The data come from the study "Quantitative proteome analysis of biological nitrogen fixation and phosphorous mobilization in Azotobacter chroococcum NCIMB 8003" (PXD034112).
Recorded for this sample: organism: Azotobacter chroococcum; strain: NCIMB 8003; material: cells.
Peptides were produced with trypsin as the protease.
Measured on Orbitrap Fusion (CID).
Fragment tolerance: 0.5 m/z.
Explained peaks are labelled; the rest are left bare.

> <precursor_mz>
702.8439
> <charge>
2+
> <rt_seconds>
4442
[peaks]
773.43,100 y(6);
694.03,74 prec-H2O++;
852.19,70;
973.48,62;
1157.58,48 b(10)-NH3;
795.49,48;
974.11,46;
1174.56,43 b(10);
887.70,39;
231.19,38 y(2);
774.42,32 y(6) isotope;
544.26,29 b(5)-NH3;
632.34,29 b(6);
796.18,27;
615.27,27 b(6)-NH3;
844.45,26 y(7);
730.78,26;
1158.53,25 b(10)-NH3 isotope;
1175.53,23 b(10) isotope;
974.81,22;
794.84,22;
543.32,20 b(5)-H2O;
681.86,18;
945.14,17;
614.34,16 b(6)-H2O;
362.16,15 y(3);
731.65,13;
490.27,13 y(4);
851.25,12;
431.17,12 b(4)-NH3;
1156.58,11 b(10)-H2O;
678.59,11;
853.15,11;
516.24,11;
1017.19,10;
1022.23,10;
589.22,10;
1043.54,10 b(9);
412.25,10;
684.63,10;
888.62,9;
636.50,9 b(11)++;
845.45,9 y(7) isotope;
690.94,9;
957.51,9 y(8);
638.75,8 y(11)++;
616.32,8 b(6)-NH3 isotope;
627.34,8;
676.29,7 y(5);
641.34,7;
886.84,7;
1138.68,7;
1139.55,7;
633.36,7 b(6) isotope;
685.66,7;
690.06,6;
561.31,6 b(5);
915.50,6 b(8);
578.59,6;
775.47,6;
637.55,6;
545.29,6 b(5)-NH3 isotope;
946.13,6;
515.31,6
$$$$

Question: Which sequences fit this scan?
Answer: QGFDLAPWKMPD
Probability correct: 0.99
Alternative assignments: none found

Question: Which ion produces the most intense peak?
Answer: At m/z 773.43: y(6), corresponding to the last 6 residues (PWKMPD), charge 1+.

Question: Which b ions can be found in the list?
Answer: b5, b6, b8, b9, b10 and b11.

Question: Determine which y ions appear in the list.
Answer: y2, y3, y4, y5, y6, y7, y8 and y11.